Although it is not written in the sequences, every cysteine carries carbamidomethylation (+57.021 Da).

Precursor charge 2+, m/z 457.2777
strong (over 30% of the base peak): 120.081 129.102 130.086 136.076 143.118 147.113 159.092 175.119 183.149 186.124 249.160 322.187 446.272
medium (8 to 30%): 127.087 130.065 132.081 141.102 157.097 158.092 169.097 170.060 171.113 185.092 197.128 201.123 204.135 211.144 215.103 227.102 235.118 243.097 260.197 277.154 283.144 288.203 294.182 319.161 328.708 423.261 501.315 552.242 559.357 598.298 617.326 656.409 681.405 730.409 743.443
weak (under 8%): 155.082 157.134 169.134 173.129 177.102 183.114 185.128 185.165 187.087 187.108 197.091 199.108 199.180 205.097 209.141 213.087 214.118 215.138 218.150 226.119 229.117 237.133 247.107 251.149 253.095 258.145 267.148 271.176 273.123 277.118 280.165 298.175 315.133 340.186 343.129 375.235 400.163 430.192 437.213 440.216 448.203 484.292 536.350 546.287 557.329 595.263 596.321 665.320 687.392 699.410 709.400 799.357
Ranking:
- GLSPIASLR	high, 99%
Mods: none | Molecular formula: C40H72N12O12 | Error: +1.7 ppm | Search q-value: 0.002 | Cleavage: one end was not made by the enzyme | Order not shown by the fragments: G1-L2
Fragment ions:
175.119,y1
288.203,y2
375.235,y3
446.272,y4
559.357,y5
656.409,y6
328.708,y6(2+)
743.443,y7
171.113,b2
258.145,b3
158.092,y1-17
271.176,y2-17
143.118,a2

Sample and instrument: The digesting enzyme was trypsin. MS instrument: Q Exactive.